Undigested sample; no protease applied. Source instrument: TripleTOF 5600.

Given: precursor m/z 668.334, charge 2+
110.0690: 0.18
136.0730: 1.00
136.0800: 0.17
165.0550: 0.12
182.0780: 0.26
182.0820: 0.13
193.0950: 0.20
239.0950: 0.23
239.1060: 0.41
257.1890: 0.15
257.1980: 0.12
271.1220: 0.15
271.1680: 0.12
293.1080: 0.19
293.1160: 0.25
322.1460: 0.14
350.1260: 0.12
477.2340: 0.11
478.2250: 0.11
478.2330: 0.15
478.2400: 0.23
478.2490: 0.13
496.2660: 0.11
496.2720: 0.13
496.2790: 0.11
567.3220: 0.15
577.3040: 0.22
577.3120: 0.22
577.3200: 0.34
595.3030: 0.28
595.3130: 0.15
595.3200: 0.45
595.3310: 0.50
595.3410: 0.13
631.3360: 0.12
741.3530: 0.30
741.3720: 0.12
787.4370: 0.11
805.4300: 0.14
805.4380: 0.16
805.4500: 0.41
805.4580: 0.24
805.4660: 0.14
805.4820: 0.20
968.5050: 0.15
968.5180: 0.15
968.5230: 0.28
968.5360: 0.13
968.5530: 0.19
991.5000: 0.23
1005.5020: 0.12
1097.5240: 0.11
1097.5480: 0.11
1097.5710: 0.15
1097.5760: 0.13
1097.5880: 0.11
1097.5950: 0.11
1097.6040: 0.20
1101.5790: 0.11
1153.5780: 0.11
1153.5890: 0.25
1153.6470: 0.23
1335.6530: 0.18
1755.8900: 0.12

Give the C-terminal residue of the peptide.
That is tyrosine (Y).

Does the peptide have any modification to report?
None.

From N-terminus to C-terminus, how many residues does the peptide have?
The peptide is 12 residues long.

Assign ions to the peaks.
182.0820 is y1, 239.1060 is y2, 741.3530 is y6, 496.2660 is b5, 595.3200 is b6, 805.4580 is b8, 968.5180 is b9, 1097.5710 is b10, 350.1260 is y3-H2O, 478.2400 is b5-H2O, 577.3120 is b6-H2O, 787.4370 is b8-H2O, 567.3220 is a6, 1335.6530 is precursor, 110.0690 is immonium H, 136.0730 is immonium Y

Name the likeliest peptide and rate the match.
GVTHTVPIYEGY (99%)

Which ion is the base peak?
The ion immonium Y accounts for m/z 136.0730: the immonium ion of tyrosine.

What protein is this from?
Actin, cytoplasmic 2 (ACTG1, P63261), residues 158 to 169; it is shared, with other genes numbering 1.

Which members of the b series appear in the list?
b5, b6, b8, b9 and b10.

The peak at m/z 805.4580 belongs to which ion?
The ion at m/z 805.4580 is b8, corresponding to the first 8 residues (GVTHTVPI), charge 1+.